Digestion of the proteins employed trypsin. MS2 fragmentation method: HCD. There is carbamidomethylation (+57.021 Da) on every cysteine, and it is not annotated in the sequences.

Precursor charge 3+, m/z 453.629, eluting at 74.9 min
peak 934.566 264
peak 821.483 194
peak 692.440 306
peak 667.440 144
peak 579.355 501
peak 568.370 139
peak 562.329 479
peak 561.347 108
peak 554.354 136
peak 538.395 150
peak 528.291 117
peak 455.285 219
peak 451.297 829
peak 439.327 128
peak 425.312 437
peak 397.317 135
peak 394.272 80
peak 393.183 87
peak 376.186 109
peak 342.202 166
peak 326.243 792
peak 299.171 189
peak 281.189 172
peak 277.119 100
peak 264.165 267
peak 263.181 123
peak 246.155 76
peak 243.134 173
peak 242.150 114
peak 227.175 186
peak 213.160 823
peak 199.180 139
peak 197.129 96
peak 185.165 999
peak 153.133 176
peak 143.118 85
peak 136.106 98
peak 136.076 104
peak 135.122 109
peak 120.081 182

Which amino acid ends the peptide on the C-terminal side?
K, lysine.

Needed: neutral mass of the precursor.
1357.865 Da, from (m/z − 1.00728) × 3.

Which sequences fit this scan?
- VLLVLELQGLQK(+6.02) (confident)

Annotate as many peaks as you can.
  153.13 y1
  281.19 y2
  394.27 y3
  451.30 y4
  579.36 y5
  692.44 y6
  821.48 y7
  934.57 y8
  213.16 b2
  326.24 b3
  425.31 b4
  538.40 b5
  667.44 b6
  135.12 y1-18
  136.11 y1-17
  263.18 y2-18
  264.17 y2-17
  562.33 y5-17
  185.17 a2
  397.32 a4
  199.18 internal LL-28
  227.18 internal LL
  242.15 internal LQ
  243.13 internal LE
  299.17 internal LQG
  342.20 internal VLE
  439.33 internal LLVL
  455.29 internal LVLE